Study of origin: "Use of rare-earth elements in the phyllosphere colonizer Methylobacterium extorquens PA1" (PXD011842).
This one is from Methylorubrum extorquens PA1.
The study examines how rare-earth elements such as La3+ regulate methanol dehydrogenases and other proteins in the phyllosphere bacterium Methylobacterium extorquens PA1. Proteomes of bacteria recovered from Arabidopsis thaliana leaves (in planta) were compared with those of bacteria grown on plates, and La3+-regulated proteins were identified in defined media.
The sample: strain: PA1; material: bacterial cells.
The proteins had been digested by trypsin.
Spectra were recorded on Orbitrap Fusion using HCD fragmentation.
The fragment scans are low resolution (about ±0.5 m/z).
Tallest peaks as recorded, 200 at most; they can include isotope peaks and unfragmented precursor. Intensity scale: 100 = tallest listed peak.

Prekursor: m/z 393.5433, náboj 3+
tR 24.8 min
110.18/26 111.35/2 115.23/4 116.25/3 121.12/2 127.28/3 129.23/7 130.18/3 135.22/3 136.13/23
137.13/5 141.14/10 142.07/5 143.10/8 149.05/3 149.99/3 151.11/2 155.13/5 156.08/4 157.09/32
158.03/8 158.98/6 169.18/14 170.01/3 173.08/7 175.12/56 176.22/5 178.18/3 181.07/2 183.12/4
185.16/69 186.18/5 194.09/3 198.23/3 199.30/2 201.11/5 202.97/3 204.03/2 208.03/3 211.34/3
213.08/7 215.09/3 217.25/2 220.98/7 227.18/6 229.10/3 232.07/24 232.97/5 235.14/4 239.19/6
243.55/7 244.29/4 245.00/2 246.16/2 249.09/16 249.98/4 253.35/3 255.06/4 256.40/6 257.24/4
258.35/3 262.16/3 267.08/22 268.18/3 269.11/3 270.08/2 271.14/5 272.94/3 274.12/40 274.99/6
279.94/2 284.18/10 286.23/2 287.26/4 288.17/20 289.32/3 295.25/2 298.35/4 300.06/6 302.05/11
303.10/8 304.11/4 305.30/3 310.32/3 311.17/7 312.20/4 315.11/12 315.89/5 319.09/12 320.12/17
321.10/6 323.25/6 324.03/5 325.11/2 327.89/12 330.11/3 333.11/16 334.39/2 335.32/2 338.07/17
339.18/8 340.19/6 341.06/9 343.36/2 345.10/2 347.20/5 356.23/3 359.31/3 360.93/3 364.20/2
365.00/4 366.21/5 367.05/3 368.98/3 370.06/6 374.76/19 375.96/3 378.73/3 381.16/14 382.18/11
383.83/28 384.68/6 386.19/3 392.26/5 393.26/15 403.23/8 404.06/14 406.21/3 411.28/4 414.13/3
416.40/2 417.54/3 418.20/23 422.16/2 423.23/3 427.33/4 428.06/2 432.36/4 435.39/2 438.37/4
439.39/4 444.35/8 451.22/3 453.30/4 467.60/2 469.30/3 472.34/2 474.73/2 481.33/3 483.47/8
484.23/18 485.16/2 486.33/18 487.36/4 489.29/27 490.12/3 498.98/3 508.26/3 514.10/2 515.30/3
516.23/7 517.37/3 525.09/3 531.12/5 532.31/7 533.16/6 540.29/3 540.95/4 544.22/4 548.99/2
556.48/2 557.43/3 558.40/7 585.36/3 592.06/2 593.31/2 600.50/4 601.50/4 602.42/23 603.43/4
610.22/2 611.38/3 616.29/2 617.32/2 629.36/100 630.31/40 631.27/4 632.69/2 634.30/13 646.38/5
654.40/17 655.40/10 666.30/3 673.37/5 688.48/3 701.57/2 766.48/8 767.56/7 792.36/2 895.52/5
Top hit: VLAEHPEIDR
Posterior probability: 0.98
PTMs: none | Molecular formula: C51H83N15O17 | Monoisotopic mass: 1177.6091 Da | Mass error: -0.9 ppm | Matched intensity: 27% | Backbone bonds with an ion: 6 of 9 | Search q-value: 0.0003 | Protein's organism: Methylorubrum extorquens | Neutral mass: 1177.608 Da
Assigned peaks: 175.12 y1+, 403.23 y3+, 629.36 y5+, 383.83 y6++, 484.23 y8++, 284.18 b3+, 157.09 y1-H2O+, 185.16 a2+, 315.11 y5++ or b6-H2O++, 110.18 imm(H), 630.31 y5+ M+1